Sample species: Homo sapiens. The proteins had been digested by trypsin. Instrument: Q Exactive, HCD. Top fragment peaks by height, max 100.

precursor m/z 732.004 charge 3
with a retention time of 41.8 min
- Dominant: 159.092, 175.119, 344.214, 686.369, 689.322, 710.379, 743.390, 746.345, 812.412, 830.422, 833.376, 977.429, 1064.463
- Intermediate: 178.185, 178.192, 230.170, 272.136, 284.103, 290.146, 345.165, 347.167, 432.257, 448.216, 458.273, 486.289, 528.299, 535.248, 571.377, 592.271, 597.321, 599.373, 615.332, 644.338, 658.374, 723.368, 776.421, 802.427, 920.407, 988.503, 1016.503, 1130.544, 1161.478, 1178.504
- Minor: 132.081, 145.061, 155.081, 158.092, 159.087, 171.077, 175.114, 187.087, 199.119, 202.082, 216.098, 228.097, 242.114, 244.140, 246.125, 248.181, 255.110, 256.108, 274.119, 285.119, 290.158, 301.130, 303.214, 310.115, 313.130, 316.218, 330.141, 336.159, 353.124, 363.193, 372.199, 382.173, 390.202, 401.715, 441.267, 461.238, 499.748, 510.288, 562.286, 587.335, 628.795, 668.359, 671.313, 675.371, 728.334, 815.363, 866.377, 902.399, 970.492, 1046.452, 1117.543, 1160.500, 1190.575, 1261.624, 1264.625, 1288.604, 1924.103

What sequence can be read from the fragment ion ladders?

Precursor m/z 732.004 at 3+ works out to 2192.990 Da neutral mass.

From the C-terminus, the y series, with water plus one proton (19.018) as its origin:
y1 175.119: +156.101 = R
y2 290.146: +115.027 = tentatively D
y3 347.167: +57.021 = G
y4 448.216: +101.049 = T
y5 535.248: +87.032 = S
y6 592.271: +57.023 = G
y7 689.322: +97.051 = P
y8 746.345: +57.023 = G
y9 833.376: +87.031 = S
y10 920.407: +87.031 = S
y11 977.429: +57.022 = G
y12 1064.463: +87.034 = S
y13 1178.504: +114.041 = N
What is left from the last y ion to MH+: 1015.49 = unidentified residues

b ions read from the N-terminal end; the starting point is a proton (1.007):
b1 344.214: +343.207 = N with the terminal +229.16
b2 441.267: +97.053 = P
b3 528.299: +87.032 = S
b4 615.332: +87.033 = S
b5 686.369: +71.037 = A
b6 743.390: +57.021 = G
b7 830.422: +87.032 = S
b8 1016.503: +186.081 = W
b9 1130.544: +114.041 = N

That gives [TMT6plex]-NPSSAGSWNSGSSGPGSTG(115.027 Da)R; these steps do not settle the rest.

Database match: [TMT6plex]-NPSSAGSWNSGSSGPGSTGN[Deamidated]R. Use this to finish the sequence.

115.027 Da is N[Deamidated], whose residues add up to 115.027.
The whole peptide comes to 2192.989 Da, against 2192.990 measured.

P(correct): 0.98
Annotation: {"175.12": "y1", "290.15": "y2", "347.17": "y3", "448.22": "y4", "535.25": "y5", "592.27": "y6", "689.32": "y7", "345.17": "y7++", "746.35": "y8", "833.38": "y9", "920.41": "y10", "977.43": "y11", "1064.46": "y12", "1178.50": "y13", "344.21": "b1", "441.27": "b2", "528.30": "b3", "615.33": "b4", "686.37": "b5", "743.39": "b6", "830.42": "b7", "1016.50": "b8", "1130.54": "b9", "158.09": "y1-NH3", "272.14": "y2-H2O", "330.14": "y3-NH3", "216.10": "y4-NH3++", "671.31": "y7-H2O", "336.16": "y7-H2O++", "728.33": "y8-H2O", "815.36": "y9-H2O", "902.40": "y10-H2O", "1046.45": "y12-H2O", "1160.50": "y13-H2O", "1161.48": "y13-NH3", "510.29": "b3-H2O", "597.32": "b4-H2O", "668.36": "b5-H2O", "812.41": "b7-H2O", "316.22": "a1", "587.34": "a4", "658.37": "a5", "802.43": "a7", "988.50": "a8", "145.06": "int GS", "155.08": "int GP", "202.08": "int NS", "242.11": "int SGP", "246.13": "int SW-CO", "256.11": "int SW-H2O", "274.12": "int SW", "301.13": "int WN", "159.09": "imm(W)", "230.17": "cleaved tag"}